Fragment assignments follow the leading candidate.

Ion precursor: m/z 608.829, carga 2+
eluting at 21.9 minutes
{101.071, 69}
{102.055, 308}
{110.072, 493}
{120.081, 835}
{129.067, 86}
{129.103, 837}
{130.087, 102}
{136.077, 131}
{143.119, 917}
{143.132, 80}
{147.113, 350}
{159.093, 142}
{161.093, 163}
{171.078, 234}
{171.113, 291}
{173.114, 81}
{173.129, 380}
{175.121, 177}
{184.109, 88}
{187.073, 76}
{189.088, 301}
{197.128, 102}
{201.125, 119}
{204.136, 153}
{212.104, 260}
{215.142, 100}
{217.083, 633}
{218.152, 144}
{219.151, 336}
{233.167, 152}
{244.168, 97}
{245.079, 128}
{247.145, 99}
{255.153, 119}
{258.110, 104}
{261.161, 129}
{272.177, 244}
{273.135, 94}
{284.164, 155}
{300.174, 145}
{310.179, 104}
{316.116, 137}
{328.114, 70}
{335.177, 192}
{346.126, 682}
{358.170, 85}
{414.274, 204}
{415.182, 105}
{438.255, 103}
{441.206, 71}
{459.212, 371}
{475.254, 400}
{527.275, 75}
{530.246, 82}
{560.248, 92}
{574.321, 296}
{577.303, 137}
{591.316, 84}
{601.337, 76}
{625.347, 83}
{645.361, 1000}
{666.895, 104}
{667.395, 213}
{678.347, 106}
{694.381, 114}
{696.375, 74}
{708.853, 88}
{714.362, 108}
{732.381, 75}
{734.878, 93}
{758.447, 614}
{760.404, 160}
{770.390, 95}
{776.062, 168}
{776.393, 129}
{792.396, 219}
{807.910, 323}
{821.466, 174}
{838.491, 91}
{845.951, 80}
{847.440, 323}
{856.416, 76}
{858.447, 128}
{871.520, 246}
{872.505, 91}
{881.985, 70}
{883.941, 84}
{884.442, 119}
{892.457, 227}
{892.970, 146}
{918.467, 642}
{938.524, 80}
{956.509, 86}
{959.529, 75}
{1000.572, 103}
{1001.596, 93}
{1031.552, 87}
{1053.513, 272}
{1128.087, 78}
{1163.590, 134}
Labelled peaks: imm. E 102.055; y1-H2O 129.103; y1-NH3 130.087; y1 147.113; a2 189.088; y2-NH3 201.125; b2 217.083; y2 218.152; internal GAE 258.110; b3-H2O 328.114; b3 346.126; b4-H2O 441.206; b4 459.212; y5 475.254; y6 574.321; y7 645.361; y8 758.447; y9 871.520; y10 1000.572
First choice: TDELIAVGAEAK (99%)
Modified residues: none
Calculated monoisotopic mass: 1215.6347 Da
Backbone bonds with an ion: 8 of 11
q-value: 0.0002

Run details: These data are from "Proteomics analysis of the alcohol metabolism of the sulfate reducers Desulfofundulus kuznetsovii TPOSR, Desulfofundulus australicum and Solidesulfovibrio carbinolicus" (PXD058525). Recorded for this sample: material: cells; genotype: wild type; treatment: electron donor: ethanol; dose: 20 mM; medium: sulfate basal medium with cobalt and vitamin B12; time: mid-exponential phase. The enzyme used for digestion was trypsin. The mass spectrometer used was Orbitrap Exploris 480, with HCD as the fragmentation method.